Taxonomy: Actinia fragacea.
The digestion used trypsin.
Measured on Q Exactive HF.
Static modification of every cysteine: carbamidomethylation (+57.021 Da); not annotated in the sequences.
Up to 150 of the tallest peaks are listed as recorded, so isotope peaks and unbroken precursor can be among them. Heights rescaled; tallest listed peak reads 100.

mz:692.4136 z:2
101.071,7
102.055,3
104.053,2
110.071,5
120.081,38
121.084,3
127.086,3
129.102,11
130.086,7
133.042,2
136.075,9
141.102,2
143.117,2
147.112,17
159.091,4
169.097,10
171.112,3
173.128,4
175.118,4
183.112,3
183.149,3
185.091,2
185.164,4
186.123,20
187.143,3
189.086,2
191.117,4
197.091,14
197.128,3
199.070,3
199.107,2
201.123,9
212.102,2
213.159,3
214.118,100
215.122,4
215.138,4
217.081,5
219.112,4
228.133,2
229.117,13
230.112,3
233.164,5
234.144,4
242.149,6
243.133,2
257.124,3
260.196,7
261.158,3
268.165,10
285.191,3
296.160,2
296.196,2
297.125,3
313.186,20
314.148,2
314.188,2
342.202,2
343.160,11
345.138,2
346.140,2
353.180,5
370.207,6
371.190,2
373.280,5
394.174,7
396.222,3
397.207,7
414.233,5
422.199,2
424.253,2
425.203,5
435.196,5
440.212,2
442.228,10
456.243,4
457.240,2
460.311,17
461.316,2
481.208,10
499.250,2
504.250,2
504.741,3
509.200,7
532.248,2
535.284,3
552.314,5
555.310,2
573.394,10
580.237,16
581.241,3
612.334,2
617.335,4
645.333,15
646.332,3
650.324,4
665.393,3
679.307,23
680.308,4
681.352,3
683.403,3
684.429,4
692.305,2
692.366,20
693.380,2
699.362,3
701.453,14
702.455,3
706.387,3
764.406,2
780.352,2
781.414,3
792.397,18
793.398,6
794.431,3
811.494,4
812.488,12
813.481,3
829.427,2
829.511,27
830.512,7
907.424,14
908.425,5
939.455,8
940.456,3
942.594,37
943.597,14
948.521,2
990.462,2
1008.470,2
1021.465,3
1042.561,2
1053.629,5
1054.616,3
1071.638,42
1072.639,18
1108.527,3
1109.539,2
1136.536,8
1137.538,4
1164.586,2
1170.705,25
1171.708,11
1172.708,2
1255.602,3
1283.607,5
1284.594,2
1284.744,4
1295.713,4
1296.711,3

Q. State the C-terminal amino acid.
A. Lysine, K.

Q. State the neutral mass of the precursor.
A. 1382.813 Da [(m/z − 1.00728) × 2].

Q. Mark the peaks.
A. 147.112 -> y1+; 260.196 -> y2+; 373.280 -> y3+; 460.311 -> y4+; 573.394 -> y5+; 701.453 -> y6+; 829.511 -> y7+; 942.594 -> y8+; 1071.638 -> y9+; 1170.705 -> y10+; 1284.744 -> y11+; 214.118 -> b2+; 313.186 -> b3+; 442.228 -> b4+; 555.310 -> b5+; 129.102 -> y1-H2O+; 130.086 -> y1-NH3+; 684.429 -> y6-NH3+; 811.494 -> y7-H2O+; 812.488 -> y7-NH3+; 1053.629 -> y9-H2O+; 1054.616 -> y9-NH3+; 197.091 -> b2-NH3+; 296.160 -> b3-NH3+; 425.203 -> b4-NH3+; 186.123 -> a2+; 285.191 -> a3+; 414.233 -> a4+; 683.403 -> prec-H2O++; 173.128 -> LS-CO internal; 183.112 -> LS-H2O internal; 201.123 -> LS internal; 215.138 -> EI-CO internal; 229.117 -> VE internal; 242.149 -> IQ internal; 243.133 -> EI internal; 257.124 -> QQ internal; 342.202 -> VEI internal; 343.160 -> NVE internal; 353.180 -> EIQ-H2O internal; 370.207 -> IQQ internal; 371.190 -> EIQ internal; 456.243 -> NVEI internal; 457.240 -> QQLS internal; 499.250 -> EIQQ internal; 101.071 -> immonium Q; 102.055 -> immonium E; 215.122 -> b2+ iso1; 314.188 -> b3+ iso1; 461.316 -> y4+ iso1; 702.455 -> y6+ iso1; 830.512 -> y7+ iso1; 943.597 -> y8+ iso1; 1072.639 -> y9+ iso1; 1171.708 -> y10+ iso1; 1172.708 -> y10+ iso2

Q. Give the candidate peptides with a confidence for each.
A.
1. VNVEIQQLSLLK - almost certain

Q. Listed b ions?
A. b2, b3, b4 and b5.

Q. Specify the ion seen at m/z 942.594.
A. The ion y8+ accounts for m/z 942.594: the last 8 residues (IQQLSLLK), charge 1+.

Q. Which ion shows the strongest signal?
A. The peak at m/z 214.118 is assigned to b2+, which represents the first 2 residues (VN), charge 1+.

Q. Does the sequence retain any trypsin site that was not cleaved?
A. Missed sites: 0.